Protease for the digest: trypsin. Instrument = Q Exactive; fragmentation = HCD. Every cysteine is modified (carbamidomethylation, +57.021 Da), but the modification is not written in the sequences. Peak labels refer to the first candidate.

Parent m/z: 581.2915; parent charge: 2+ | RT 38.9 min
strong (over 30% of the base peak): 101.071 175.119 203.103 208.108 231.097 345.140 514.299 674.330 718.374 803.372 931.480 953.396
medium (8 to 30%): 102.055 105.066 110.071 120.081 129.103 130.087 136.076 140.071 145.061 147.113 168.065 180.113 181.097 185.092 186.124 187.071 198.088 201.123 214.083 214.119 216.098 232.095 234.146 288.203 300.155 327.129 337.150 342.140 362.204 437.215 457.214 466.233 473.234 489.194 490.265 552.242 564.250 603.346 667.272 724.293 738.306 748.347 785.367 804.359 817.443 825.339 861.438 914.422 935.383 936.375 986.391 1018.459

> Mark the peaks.
y1 (147.11), y2 (234.15), y3 (362.20), y4 (490.27), y5 (603.35), y6 (718.37), y7 (817.44), y8 (931.48), b2 (231.10), b3 (345.14), y1-H2O (129.10), y1-NH3 (130.09), y4-NH3 (473.23), b3-H2O (327.13), a2 (203.10), imm. Q (101.07), imm. E (102.06)

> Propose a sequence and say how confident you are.
TENVDLQQSK (secure)

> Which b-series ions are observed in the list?
b2 and b3.

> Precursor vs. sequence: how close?
theoretical_mz=581.2909; error=+1.0 ppm.